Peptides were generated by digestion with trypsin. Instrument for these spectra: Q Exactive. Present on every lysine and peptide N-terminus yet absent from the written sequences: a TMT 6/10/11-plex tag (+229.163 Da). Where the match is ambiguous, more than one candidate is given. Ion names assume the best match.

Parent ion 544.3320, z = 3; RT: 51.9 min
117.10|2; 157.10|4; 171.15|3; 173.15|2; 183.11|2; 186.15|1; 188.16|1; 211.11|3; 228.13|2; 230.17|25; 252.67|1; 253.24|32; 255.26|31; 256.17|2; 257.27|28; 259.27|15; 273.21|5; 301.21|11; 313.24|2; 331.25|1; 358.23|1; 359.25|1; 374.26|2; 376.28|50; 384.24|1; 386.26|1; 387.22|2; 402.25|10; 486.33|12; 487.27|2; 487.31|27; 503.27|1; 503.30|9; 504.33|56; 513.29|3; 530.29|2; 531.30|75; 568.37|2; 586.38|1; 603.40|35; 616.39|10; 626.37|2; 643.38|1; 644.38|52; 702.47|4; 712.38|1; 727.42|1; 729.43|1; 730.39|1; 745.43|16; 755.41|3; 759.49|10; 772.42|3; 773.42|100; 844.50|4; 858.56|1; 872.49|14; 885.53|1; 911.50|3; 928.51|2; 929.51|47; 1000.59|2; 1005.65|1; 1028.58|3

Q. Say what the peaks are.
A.
  773.42 b5+
  531.30 b3+
  504.33 y2+
  644.38 b4+
  376.28 y1+
  929.51 b7+
  603.40 y3+
  487.31 y2-NH3+
  230.17 whole tag
  745.43 a5+
  872.49 b6+
  486.33 y2-H2O+
  301.21 b1+
  759.49 y5+
  616.39 a4+
  402.25 b2+
  503.30 a3+
  273.21 a1+
  702.47 y4+
  157.10 int VG
  844.50 a6+
  755.41 b5-H2O+
  513.29 b3-H2O+
  911.50 b7-H2O+
  1028.58 b8+
  374.26 a2+
  626.37 b4-H2O+
  256.17 int VGV
  1000.59 a8+
  228.13 int VQ
  384.24 b2-H2O+
  858.56 y6+
  586.38 y3-NH3+
  359.25 y1-NH3+
  252.67 y2++

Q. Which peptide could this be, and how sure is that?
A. ATEIEVGVVQK, 99%

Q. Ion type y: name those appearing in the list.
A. y1, y2, y3, y4, y5 and y6.

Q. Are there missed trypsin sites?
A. Zero.